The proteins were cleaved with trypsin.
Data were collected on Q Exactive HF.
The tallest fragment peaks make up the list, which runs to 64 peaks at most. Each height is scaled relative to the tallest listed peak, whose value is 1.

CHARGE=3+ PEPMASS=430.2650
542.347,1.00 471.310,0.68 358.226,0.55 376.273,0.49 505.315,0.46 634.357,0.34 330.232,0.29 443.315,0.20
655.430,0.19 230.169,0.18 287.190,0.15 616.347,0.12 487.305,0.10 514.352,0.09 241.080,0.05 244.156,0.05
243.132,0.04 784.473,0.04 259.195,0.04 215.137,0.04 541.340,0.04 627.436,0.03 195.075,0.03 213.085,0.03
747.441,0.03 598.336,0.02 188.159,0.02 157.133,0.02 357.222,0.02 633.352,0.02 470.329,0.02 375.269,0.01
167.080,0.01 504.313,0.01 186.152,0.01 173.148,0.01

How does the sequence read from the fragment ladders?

The 3+ precursor ion, m/z 430.2650, has neutral mass 1287.773 Da.

y ions, from the C-terminus, starting at water plus a proton (19.018):
y1 376.273: +357.255 = K(+229.16)
y2 505.315: +129.042 = E
y3 634.357: +129.042 = E
y4 747.441: +113.084 = L/I
MH+ - last y ion: 541.34 = a stretch that the mass alone does not identify

b ions: N-terminus first, starting mass one proton (1.007):
b1 287.190: +286.183 = G with the terminal +229.16
b2 358.226: +71.036 = A
b3 471.310: +113.084 = L/I
b4 542.347: +71.037 = A
b5 655.430: +113.083 = L/I
b6 784.473: +129.043 = E
What remains between the final b ion and the whole peptide (MH+, less water)? 486.30 = a gap (could be E + K(+229.16), in either order)

Assigned peptide (tmt)-GALALEEK(tmt), theoretical mass 1287.780 Da. Note that the steps do not separate L from I.

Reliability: near certain, 99%
Matched peaks: 542.347 -> b4, 471.310 -> b3, 358.226 -> b2, 376.273 -> y1, 505.315 -> y2, 634.357 -> y3, 330.232 -> a2, 443.315 -> a3, 655.430 -> b5, 230.169 -> tag ion, 287.190 -> b1, 616.347 -> y3-H2O, 487.305 -> y2-H2O, 514.352 -> a4, 244.156 -> y2-H2O^2, 243.132 -> LE internal, 784.473 -> b6, 259.195 -> a1, 215.137 -> LE-CO internal, 627.436 -> a5, 747.441 -> y4